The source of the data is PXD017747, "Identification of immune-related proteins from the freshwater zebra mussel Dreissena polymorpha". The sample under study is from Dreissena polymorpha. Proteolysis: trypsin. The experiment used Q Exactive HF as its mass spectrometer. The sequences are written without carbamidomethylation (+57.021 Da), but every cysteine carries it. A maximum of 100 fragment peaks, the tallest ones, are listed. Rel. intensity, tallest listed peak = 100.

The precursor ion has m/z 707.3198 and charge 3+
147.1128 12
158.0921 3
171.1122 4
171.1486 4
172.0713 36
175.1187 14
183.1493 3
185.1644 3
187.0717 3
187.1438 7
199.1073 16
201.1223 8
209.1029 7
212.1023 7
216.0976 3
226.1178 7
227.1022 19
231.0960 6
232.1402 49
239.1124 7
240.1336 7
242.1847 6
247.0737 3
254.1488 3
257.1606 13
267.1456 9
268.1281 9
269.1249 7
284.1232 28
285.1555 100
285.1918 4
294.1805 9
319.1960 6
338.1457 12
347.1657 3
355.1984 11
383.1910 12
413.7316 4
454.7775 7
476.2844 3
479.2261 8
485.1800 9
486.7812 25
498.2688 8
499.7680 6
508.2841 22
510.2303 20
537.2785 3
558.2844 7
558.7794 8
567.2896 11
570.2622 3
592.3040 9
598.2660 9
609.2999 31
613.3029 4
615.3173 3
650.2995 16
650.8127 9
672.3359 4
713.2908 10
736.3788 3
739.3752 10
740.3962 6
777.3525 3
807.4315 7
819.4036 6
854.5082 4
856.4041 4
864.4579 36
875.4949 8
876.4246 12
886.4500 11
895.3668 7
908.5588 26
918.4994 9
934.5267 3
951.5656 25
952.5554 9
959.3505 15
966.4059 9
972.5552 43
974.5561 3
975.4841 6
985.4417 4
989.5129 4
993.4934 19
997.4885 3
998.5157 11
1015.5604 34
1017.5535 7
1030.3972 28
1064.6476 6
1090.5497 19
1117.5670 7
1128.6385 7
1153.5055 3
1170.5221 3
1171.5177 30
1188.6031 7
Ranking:
- AHEM(+15.99)IDMDAPEGVVVYDGR | 0.99
PTMs: oxidation on M4; Formula: C89H138N24O32S2; Bonds covered: 15 of 18; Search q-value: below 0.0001; Stretches of unproven order: A1-H2, M7-D8
Peak identities: 175.1187 (y1+), 232.1402 (y2+), 347.1657 (y3+), 510.2303 (y4+), 609.2999 (y5+), 807.4315 (y7+), 864.4579 (y8+), 993.4934 (y9+), 1090.5497 (y10+), 209.1029 (b2+), 338.1457 (b3+), 485.1800 (b4+), 598.2660 (b5+), 713.2908 (b6+), 959.3505 (b8+), 1030.3972 (b9+), 158.0921 (y1-NH3+), 975.4841 (y9-H2O+), 284.1232 (internal-DAP), 383.1910 (internal-PEGV)